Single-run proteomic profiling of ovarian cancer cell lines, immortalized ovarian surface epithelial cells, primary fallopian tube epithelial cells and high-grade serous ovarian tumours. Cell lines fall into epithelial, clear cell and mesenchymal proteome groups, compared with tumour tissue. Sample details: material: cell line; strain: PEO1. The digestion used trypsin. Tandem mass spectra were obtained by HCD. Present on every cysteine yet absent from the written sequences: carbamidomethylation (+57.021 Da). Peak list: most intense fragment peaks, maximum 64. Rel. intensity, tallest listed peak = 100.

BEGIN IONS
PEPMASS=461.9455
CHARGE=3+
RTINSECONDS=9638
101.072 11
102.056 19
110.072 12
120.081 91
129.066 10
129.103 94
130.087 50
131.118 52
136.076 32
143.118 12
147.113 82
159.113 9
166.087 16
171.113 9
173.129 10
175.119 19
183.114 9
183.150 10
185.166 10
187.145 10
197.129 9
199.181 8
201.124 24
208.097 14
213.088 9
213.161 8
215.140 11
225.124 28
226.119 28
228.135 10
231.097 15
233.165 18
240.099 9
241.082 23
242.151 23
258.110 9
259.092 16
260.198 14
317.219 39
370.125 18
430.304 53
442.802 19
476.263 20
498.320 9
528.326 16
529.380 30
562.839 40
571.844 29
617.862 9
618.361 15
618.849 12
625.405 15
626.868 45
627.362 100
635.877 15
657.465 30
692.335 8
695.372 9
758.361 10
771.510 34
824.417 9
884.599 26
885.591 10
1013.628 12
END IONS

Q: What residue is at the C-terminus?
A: Lysine, symbol K.

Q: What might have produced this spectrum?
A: LQEELNKVLGIK
Probability: 0.99

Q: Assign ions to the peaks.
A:
| m/z | ion |
|---|---|
| 101.072 | imm Q |
| 102.056 | imm E |
| 129.103 | y1-18 |
| 130.087 | y1-17 |
| 143.118 | int LG-28 |
| 147.113 | y1 |
| 159.113 | y3^2 |
| 171.113 | int LG |
| 185.166 | int VL-28 |
| 213.161 | int VL |
| 225.124 | b2-17 |
| 228.135 | int LN |
| 231.097 | int EE-28 |
| 240.099 | int QE-18 |
| 241.082 | int EE-18 |
| 242.151 | b2 |
| 258.110 | int QE |
| 259.092 | int EE |
| 260.198 | y2 |
| 317.219 | y3 |
| 430.304 | y4 |
| 442.802 | y8^2 |
| 498.320 | y9-18^2 |
| 562.839 | y10-18^2 |
| 571.844 | y10^2 |
| 626.868 | y11-18^2 |
| 627.362 | y11-17^2 |
| 635.877 | y11^2 |
| 657.465 | y6 |
| 771.510 | y7 |
| 884.599 | y8 |
| 1013.628 | y9 |

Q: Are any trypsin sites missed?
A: Uncut after K7; total 1.

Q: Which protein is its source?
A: Hyaluronan mediated motility receptor (HMMR, O75330), residues 672 to 683.

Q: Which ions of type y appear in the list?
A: y1, y2, y3, y4, y6, y7, y8, y9, y10 and y11.

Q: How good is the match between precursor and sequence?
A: A theoretical m/z of 461.9450 puts the error at +1.0 ppm.